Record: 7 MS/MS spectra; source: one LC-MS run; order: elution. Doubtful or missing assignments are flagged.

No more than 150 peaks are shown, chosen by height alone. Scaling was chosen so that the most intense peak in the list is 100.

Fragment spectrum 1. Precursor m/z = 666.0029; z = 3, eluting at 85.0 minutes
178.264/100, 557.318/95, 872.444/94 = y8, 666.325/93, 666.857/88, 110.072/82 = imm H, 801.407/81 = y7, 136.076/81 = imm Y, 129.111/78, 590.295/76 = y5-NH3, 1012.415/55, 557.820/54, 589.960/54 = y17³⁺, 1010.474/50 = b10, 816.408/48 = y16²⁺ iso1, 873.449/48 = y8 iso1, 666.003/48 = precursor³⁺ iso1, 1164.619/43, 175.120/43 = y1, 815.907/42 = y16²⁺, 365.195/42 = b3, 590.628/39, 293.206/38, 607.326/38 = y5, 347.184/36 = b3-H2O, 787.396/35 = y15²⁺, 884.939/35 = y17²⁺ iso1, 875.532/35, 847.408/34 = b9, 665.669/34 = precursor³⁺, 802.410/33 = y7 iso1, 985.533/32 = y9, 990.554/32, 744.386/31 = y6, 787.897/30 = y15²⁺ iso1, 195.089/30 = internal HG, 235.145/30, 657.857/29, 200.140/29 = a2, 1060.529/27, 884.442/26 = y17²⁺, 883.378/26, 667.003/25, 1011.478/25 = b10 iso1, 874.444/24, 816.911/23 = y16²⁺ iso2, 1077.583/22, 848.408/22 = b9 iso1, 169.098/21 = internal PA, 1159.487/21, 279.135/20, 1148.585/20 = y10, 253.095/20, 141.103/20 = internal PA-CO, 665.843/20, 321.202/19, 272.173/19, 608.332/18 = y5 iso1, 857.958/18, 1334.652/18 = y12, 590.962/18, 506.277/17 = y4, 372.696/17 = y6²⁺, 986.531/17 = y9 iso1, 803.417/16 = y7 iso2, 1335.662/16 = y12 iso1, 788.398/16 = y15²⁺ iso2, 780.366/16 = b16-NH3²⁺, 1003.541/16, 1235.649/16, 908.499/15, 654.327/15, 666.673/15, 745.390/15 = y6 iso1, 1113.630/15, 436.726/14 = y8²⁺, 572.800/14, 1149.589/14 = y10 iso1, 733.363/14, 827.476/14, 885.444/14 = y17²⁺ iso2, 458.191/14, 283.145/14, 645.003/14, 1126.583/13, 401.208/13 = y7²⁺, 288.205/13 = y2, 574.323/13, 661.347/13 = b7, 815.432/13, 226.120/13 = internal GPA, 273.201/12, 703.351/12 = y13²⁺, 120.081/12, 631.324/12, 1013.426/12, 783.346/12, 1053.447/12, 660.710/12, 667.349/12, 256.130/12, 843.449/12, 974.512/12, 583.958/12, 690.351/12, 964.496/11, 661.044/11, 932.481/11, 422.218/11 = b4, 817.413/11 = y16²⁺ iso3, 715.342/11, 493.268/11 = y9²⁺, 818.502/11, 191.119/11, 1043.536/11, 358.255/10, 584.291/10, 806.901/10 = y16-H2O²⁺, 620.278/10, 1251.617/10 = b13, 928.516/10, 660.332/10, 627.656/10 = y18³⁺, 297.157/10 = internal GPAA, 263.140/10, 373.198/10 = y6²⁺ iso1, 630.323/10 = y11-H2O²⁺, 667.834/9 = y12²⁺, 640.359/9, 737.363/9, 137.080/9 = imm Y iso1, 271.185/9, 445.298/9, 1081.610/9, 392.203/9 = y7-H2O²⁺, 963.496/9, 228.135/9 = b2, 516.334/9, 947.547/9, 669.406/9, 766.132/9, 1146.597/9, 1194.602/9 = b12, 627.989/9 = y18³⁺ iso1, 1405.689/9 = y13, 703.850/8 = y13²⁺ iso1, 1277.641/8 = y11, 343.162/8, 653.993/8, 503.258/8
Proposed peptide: NLHGPAAGEYLAGHTSMIR as its M+1 isotope - secure
Mods: none
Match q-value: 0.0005
Protein: Probable betaine-aldehyde dehydrogenase protein (RHE_CH03664, Q2K417)
Position in protein: 117-135
Species: Rhizobium etli

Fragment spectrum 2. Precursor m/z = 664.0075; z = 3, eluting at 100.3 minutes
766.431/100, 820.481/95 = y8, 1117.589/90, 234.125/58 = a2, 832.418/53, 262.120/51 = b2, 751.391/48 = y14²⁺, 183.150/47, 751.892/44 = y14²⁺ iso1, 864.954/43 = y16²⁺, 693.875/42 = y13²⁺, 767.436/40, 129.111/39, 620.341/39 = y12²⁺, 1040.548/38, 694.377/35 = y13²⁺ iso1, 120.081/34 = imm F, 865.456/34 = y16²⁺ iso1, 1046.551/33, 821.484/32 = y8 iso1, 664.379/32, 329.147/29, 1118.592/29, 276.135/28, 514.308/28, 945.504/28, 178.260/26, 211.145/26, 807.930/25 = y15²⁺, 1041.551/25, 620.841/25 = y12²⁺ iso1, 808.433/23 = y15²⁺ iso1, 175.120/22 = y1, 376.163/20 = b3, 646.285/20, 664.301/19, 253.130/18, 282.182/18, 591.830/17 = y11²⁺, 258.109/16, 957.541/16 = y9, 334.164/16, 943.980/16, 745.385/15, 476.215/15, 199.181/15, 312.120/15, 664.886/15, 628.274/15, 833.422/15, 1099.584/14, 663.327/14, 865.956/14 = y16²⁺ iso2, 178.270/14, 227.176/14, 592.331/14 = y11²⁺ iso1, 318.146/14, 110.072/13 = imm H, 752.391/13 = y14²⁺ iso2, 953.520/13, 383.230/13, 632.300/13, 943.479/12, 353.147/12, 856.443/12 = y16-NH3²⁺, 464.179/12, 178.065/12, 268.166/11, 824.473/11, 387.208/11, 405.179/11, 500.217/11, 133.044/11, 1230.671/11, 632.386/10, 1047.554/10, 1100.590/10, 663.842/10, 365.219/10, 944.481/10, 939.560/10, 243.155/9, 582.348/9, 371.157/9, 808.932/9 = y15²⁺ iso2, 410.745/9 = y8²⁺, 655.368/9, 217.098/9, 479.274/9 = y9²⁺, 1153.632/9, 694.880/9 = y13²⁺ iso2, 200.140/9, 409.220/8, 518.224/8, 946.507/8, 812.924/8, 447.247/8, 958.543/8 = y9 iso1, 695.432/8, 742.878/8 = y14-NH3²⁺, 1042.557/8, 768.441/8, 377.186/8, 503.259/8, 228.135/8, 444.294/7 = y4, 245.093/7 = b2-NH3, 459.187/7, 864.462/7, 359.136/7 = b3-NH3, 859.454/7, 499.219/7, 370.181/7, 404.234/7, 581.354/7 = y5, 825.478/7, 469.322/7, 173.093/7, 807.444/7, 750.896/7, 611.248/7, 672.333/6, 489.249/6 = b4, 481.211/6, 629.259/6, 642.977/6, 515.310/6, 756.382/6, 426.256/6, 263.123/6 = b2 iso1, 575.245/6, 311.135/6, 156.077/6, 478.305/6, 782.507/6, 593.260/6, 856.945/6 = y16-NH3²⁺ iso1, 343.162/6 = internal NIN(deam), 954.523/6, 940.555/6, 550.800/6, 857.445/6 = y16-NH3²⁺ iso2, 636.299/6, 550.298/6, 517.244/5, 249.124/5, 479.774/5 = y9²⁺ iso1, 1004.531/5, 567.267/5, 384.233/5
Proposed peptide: NFNIN(deam)FGPQHPAAHGVLR - secure
Mods: deamidation on N5
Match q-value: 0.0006
Protein: NADH-quinone oxidoreductase subunit D 1 (nuoD1, Q2K9T1)
Position in protein: 8-25
Species: Rhizobium etli

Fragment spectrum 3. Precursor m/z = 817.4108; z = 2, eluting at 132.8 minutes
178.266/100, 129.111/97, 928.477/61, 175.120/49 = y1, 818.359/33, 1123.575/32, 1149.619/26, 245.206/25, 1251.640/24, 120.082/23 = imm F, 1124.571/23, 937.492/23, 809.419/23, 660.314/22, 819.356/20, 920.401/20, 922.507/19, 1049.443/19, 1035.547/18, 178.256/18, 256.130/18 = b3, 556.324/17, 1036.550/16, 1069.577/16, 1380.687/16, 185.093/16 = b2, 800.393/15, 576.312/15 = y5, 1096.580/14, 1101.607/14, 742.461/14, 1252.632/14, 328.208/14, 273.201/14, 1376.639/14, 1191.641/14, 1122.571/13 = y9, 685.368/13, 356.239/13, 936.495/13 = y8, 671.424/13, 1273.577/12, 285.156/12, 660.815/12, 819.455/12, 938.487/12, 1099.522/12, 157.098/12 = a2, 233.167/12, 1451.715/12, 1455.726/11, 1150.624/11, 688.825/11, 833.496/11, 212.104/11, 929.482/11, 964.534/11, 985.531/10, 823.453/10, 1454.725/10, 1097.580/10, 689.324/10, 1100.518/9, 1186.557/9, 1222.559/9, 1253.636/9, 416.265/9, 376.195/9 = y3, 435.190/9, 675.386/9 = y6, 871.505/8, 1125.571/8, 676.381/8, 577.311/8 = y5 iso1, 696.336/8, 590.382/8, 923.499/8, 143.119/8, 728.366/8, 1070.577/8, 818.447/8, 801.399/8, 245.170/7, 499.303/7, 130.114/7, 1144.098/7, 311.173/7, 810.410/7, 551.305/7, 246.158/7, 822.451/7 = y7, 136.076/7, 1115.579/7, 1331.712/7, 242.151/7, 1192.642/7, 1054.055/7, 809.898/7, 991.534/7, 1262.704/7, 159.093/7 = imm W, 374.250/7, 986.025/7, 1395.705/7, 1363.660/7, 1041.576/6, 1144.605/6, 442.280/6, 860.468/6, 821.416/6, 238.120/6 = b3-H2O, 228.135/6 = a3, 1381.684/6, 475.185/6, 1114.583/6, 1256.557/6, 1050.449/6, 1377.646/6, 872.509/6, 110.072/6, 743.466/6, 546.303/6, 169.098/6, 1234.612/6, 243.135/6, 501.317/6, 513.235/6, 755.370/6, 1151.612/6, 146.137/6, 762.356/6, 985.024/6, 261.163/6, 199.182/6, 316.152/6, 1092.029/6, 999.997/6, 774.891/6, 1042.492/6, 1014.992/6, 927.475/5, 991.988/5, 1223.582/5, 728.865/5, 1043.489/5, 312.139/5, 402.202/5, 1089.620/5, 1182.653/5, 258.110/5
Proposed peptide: SPAQQWNFVSLSNR - probable
Mods: none
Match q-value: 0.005
Protein: Hypothetical conserved protein (RHE_PA00136, Q2K2M2)
Position in protein: 127-140
Species: Rhizobium etli

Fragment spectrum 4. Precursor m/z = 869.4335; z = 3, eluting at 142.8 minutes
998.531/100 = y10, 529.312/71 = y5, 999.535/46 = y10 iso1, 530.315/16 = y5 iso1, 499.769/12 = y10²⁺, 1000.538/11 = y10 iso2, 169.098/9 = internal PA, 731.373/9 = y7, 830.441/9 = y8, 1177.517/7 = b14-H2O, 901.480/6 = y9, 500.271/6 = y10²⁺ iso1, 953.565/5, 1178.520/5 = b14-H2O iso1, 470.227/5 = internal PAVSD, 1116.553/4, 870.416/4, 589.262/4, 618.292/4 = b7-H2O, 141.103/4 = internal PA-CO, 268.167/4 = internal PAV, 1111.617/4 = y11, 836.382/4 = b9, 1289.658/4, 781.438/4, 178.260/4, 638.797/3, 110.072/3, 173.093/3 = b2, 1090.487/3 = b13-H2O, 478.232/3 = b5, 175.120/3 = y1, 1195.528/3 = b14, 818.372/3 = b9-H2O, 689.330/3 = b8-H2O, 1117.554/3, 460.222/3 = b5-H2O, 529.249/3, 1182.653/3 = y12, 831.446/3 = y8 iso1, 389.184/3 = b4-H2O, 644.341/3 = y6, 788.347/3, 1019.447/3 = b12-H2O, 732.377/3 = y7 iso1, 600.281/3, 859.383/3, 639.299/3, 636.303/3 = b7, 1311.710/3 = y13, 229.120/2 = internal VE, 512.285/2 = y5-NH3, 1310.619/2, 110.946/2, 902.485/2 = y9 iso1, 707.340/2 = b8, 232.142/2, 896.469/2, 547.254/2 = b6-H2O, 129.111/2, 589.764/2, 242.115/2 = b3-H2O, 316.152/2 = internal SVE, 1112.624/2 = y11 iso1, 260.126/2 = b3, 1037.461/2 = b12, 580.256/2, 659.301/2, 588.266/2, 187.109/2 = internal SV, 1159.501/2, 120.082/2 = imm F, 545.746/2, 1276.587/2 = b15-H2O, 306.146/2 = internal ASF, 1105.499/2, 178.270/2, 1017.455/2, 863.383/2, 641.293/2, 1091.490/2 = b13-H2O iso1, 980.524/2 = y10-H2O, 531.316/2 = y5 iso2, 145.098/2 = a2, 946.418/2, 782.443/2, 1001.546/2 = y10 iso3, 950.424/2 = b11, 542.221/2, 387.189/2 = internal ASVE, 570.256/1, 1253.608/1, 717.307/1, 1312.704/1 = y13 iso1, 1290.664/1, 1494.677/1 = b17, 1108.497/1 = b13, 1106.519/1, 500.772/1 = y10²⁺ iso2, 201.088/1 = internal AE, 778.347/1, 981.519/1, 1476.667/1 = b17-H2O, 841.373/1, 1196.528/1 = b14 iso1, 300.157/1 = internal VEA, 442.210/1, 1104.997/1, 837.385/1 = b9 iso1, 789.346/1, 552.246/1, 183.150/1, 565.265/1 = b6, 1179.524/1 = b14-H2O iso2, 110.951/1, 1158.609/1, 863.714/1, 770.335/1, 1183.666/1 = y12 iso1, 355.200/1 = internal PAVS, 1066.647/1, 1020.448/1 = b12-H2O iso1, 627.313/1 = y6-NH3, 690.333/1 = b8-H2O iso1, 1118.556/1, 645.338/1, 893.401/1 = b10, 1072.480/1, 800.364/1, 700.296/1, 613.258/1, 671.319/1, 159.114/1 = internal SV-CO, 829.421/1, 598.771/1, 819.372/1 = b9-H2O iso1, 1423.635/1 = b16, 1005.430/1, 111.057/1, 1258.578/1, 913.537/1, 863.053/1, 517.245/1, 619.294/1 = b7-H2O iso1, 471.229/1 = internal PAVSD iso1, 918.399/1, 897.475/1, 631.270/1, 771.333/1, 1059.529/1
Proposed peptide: TASFASAAEGGSASVEAIPAVSDPGLSR as its M+1 isotope - secure
Mods: none
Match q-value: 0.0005
Protein: Electron transfer flavoprotein subunit alpha (etfAf, Q2JYP2)
Position in protein: 149-176
Species: Rhizobium etli

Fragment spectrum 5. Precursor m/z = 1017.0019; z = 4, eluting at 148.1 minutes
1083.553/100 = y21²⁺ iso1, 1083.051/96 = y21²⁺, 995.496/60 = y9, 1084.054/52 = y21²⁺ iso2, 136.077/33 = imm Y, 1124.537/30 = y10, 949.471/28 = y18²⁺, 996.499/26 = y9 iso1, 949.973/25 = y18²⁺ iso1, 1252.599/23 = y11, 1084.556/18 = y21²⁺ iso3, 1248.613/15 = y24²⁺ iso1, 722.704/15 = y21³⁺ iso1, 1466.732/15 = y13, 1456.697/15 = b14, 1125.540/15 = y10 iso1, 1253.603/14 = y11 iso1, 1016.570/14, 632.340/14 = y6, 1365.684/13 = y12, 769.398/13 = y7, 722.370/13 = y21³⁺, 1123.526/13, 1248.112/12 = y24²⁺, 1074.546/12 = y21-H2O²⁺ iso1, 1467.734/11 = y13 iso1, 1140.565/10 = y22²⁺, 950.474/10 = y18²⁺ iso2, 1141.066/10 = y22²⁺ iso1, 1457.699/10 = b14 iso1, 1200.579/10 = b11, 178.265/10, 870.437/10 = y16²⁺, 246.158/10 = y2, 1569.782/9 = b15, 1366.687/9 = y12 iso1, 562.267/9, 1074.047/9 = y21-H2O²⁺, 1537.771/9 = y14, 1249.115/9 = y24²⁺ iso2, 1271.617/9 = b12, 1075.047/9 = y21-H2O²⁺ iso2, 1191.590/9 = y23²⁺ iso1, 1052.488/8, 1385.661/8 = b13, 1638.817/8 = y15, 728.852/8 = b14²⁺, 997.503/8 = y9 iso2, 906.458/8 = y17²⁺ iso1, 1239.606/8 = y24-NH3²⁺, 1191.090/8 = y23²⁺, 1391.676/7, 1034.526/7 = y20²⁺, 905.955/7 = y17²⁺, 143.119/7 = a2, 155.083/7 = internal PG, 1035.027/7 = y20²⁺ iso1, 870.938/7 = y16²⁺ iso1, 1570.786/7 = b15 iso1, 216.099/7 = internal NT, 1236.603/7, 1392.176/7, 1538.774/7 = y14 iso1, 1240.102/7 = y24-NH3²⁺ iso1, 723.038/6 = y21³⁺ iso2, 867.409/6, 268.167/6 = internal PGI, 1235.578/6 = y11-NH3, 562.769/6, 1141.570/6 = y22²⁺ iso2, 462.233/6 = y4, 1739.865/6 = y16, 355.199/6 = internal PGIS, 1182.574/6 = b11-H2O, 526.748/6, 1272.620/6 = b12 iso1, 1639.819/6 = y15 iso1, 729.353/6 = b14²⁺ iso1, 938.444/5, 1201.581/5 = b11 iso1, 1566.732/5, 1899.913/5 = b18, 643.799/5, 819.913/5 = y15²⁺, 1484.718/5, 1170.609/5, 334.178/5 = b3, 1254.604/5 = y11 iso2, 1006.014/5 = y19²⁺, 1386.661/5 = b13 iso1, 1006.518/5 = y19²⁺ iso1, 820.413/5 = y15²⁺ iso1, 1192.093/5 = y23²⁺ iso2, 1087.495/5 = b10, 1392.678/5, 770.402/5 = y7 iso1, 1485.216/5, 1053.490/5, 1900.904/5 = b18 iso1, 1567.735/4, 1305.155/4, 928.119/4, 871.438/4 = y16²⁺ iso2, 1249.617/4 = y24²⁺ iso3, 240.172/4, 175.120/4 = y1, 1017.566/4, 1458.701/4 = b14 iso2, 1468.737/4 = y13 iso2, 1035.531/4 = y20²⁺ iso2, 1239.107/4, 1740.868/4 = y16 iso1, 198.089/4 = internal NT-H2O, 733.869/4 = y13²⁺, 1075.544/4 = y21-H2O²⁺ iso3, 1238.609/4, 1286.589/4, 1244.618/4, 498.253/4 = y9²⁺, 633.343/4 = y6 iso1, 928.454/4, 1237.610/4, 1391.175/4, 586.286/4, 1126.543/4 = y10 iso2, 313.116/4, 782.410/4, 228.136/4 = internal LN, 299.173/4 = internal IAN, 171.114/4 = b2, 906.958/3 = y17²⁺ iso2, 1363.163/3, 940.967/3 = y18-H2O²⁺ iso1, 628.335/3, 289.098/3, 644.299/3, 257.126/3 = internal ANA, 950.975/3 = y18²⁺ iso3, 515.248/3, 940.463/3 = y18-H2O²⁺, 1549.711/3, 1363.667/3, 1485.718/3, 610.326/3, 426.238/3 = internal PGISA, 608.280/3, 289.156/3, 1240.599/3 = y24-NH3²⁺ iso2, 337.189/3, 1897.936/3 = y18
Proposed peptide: GIYPEGMHTTIANALNTDPGISATTATLQEPEHGLSEAR as its M+1 isotope - secure
Mods: none
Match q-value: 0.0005
Protein: Trehalosemaltose utilization protein (thuAch, Q2K566)
Position in protein: 22-60
Species: Rhizobium etli

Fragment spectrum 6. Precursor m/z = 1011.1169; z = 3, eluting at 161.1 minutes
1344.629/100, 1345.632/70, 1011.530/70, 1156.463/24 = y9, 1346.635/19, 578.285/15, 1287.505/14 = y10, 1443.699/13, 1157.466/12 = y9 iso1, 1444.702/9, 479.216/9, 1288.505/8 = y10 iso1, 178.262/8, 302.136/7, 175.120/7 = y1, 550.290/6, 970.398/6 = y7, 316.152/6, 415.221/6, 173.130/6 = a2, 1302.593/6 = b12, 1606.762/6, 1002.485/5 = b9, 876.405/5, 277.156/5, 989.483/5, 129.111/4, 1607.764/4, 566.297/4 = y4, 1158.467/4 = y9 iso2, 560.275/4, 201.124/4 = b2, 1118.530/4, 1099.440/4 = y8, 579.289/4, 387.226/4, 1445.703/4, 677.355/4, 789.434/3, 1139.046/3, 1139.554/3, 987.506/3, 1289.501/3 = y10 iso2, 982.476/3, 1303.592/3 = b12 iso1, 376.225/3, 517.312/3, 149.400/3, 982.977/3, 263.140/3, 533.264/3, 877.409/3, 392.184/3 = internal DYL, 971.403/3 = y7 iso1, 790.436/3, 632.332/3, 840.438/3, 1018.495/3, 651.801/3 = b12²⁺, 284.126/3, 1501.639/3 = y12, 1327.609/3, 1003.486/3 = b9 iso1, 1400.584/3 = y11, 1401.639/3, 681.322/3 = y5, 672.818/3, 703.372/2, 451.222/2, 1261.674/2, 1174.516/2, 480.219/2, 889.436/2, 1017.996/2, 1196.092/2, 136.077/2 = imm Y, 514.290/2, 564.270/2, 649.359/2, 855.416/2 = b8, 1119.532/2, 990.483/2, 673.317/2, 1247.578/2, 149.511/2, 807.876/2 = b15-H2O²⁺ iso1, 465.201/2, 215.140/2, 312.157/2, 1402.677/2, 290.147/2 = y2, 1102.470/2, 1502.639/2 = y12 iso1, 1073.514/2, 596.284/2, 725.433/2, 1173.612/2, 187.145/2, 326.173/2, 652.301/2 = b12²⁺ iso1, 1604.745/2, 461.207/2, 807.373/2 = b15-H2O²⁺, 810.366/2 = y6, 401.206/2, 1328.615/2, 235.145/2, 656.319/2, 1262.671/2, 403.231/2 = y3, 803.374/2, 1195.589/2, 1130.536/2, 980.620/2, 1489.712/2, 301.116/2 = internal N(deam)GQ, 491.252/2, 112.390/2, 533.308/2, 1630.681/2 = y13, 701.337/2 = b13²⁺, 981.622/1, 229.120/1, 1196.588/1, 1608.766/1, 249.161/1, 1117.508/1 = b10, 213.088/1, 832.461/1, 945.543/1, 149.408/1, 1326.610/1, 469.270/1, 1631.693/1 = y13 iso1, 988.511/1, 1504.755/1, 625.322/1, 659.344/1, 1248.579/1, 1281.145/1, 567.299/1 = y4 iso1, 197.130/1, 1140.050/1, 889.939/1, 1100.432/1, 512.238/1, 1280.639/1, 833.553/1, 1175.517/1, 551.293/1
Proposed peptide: TVANANHFFN(deam)GQVETLMGEC(cam)EDYLDR - secure
Mods: deamidation on N10 and carbamidomethylation on C20
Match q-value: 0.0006
Protein: Alpha/beta hydrolase protein (RHE_CH02255, Q2K801)
Position in protein: 184-209
Species: Rhizobium etli

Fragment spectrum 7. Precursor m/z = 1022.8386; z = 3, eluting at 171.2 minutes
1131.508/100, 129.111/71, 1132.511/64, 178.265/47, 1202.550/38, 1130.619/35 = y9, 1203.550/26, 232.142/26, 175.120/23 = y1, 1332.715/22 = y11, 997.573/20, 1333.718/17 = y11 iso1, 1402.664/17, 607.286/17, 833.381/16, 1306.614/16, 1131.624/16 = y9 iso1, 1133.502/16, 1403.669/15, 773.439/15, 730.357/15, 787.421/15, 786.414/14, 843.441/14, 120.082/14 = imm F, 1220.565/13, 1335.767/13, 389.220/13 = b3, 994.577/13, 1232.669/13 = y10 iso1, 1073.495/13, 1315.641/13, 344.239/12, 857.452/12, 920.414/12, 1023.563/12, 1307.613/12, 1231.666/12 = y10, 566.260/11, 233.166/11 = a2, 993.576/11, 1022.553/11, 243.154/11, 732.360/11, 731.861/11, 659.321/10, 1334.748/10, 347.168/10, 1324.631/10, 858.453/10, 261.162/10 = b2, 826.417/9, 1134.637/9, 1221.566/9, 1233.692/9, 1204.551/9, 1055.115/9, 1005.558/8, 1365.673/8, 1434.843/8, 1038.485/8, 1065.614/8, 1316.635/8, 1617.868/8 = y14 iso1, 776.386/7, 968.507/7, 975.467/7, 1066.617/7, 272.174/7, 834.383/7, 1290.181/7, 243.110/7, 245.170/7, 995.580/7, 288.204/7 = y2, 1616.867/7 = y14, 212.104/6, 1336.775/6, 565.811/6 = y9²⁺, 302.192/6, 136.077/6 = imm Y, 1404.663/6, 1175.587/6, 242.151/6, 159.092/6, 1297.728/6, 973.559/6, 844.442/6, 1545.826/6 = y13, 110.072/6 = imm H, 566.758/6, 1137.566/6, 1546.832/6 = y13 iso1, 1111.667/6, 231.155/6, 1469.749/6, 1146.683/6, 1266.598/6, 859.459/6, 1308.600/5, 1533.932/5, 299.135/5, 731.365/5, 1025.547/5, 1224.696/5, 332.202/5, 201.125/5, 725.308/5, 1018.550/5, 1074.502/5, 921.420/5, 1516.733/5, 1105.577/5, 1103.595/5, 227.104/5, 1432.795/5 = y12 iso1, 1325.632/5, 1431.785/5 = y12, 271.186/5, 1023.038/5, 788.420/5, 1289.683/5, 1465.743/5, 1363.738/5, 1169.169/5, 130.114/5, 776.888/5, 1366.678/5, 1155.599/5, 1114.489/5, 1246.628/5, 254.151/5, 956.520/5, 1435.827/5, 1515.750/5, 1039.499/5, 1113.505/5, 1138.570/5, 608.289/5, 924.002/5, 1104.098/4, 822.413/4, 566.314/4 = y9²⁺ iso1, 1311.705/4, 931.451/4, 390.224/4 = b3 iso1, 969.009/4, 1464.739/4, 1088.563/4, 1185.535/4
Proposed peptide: FLQLC(cam)AEDNMQVANVTTPANYFHILR as its M+1 isotope - uncertain; else FLQLC(cam)AEDN(deam)MQVANVTTPANYFHILR - outside chance; else FLQLC(cam)AEDNMQ(deam)VANVTTPANYFHILR - outside chance
Either deamidation, or the instrument picked a heavier isotope.
Protein: 2-oxoglutarate dehydrogenase E1 component (sucA, Q2K3F2)
Position in protein: 786-811
Species: Rhizobium etli

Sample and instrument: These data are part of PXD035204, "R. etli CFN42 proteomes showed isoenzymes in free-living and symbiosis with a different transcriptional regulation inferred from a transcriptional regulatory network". The material is from Rhizobium etli CFN 42. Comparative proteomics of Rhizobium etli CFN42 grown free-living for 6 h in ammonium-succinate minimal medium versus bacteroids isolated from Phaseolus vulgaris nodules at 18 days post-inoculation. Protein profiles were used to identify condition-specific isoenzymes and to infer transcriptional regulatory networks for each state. Conditions of this sample: strain: CFN42; material: bacteroids from root nodules; setting: symbiosis with Phaseolus vulgaris; time: 18 days post-inoculation. Digested with trypsin. Instrument: LTQ (fragmentation by HCD).